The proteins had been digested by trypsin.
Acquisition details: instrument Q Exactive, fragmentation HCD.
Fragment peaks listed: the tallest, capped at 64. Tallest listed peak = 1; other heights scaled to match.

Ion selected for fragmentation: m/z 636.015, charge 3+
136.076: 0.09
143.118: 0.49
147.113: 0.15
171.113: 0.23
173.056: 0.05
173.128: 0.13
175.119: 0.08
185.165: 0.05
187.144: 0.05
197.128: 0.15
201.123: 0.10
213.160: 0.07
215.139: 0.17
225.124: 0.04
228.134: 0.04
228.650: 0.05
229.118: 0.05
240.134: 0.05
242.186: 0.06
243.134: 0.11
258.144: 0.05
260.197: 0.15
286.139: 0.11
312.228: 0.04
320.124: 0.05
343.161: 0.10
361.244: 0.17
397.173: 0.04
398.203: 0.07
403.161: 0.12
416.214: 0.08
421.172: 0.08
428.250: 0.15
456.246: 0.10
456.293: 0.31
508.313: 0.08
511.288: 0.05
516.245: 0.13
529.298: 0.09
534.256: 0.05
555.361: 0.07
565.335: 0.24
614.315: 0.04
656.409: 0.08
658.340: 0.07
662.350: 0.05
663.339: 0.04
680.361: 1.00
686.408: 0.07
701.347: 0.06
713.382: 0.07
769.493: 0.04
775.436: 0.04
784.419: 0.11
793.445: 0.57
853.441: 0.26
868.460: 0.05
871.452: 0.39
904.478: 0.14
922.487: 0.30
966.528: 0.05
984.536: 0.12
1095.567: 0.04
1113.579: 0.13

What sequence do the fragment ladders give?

The precursor has m/z 636.015 and charge 3+, which gives a neutral mass of 1905.023 Da.

y series (read from the C-terminus; start 19.018, water plus a proton):
y1 147.113: +128.095 = K
y2 260.197: +113.084 = L/I
y3 361.244: +101.047 = T
y4 508.313: +147.069 = F
y5 565.335: +57.022 = G
y6 680.361: +115.026 = D
y7 793.445: +113.084 = L/I
y8 922.487: +129.042 = E
Step from the final y ion to the whole peptide (MH+): 983.54 = unidentified residues

b-ion ladder, read starting at the N-terminus, from a single proton (1.007):
b2 171.113: +170.106 = a gap that may be A + V, or G + L/I (this step gives no order)
b3 286.139: +115.026 = D
b4 343.161: +57.022 = G
b5 456.246: +113.085 = L/I
b7 713.382: +257.136 = a gap that may be A + W, or E + K, or R + T (this step gives no order)
b8 784.419: +71.037 = A
b9 871.452: +87.033 = S
b10 984.536: +113.084 = L/I
b11 1113.579: +129.043 = E

So far the sequence reads {170.106}DGL{257.136}ASLELDGFTLK, with masses in place of the unread parts. I and L are not distinguished.

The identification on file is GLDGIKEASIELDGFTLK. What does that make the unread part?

GL weighs 170.106, for the gap of 170.106.
KE weighs 257.138, for the gap of 257.136.
Whole peptide: calculated 1905.010 Da, measured 1905.023.

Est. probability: 0.99
Peak assignments: a2 at 143.118; y1 at 147.113; b2 at 171.113; internal DG at 173.056; internal SI-CO at 173.128; internal TL-CO at 187.144; internal TL-H2O at 197.128; internal SI at 201.123; internal TL at 215.139; internal IE-H2O at 225.124; internal LD at 229.118; y2-H2O at 242.186; internal IE at 243.134; a3 at 258.144; y2 at 260.197; b3 at 286.139; internal DGF at 320.124; b4 at 343.161; y3 at 361.244; internal KEAS at 416.214; internal DGFT at 421.172; a5 at 428.250; b5 at 456.246; y4 at 508.313; y5 at 565.335; y6-H2O at 662.350; y6-NH3 at 663.339; y6 at 680.361; b7 at 713.382; y7-H2O at 775.436; b8 at 784.419; y7 at 793.445; b9-H2O at 853.441; y16++ at 868.460; b9 at 871.452; y8-H2O at 904.478; y8 at 922.487; b10-H2O at 966.528; b10 at 984.536; b11-H2O at 1095.567; b11 at 1113.579